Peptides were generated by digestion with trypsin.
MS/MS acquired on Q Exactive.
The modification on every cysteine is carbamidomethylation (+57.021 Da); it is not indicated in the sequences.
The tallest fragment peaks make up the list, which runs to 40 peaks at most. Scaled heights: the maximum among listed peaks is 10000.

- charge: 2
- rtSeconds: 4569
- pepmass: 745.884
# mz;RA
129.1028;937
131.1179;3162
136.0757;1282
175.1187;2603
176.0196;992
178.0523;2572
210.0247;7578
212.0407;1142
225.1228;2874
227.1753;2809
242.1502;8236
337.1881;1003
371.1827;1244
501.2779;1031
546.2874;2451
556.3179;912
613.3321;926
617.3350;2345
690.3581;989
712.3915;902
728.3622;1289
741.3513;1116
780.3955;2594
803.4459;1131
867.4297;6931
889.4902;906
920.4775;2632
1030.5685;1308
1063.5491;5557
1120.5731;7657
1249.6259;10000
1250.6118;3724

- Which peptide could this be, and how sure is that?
  LQEGPVSYANAVSR
Posterior probability: 0.99
Other candidates: nothing close

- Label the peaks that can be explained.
  y(1)	175.1187
y(6)	617.3350
y(7)	780.3955
y(8)	867.4297
y(10)	1063.5491
y(11)	1120.5731
y(12)	1249.6259
b(2)	242.1502
b(2)-NH3	225.1228
Y immonium	136.0757

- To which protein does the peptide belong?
  AlgW protein (algW, Q9HVX1), residues 48 to 61.

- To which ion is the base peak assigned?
  The ion y(12) gives the peak at m/z 1249.6259; it corresponds to the last 12 residues (EGPVSYANAVSR), charge 1+.